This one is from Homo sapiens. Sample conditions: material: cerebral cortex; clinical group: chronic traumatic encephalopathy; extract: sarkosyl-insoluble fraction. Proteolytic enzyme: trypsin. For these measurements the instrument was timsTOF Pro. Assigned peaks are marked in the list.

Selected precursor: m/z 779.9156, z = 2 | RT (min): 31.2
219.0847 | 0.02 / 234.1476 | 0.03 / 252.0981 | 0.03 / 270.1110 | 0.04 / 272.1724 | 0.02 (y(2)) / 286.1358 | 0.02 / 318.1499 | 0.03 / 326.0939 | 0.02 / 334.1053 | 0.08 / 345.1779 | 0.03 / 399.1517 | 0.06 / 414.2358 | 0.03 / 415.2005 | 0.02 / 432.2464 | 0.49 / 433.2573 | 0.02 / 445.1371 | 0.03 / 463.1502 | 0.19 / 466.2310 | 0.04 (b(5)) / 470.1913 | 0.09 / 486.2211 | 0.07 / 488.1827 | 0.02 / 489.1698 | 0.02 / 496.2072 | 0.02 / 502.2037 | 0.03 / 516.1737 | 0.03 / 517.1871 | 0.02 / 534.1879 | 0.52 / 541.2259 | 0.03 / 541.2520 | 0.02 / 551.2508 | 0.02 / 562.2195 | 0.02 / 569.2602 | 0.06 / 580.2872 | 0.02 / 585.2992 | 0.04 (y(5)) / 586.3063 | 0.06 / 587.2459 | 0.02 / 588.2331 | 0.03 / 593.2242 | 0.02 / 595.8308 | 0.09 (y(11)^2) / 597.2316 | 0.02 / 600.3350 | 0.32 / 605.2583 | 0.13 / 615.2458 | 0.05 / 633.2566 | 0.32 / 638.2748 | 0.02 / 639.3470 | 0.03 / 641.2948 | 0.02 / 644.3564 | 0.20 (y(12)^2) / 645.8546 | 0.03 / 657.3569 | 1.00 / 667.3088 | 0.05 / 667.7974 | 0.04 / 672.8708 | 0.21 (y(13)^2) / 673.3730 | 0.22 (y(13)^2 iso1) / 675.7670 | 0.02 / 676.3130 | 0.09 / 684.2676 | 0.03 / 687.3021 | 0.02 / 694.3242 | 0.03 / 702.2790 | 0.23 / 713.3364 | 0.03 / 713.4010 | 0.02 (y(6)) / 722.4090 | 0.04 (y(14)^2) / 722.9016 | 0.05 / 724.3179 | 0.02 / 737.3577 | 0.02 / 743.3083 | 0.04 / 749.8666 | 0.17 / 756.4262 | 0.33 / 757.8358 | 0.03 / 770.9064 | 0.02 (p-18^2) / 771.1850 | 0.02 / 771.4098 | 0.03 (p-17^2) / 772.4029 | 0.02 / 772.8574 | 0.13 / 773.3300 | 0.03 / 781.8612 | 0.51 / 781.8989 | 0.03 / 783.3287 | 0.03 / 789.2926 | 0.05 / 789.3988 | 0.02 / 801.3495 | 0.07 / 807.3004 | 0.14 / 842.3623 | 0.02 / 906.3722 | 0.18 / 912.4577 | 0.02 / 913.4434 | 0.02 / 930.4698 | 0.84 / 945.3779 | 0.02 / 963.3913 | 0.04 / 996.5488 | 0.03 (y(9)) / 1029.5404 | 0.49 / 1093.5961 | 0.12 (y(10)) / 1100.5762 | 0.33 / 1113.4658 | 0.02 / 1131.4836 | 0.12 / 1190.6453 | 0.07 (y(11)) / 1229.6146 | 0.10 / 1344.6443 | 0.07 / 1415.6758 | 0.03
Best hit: DVGPPPPVSKPSEPR
ID confidence: highly likely, 90%
Mass error: +1.0 ppm | Share of listed intensity explained: 12% | Backbone bonds with an ion: 9 of 14 | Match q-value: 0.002 | Observed mass: 1557.817 Da | Residues the ladder does not order: P7-S9, P11-E13, P14-R15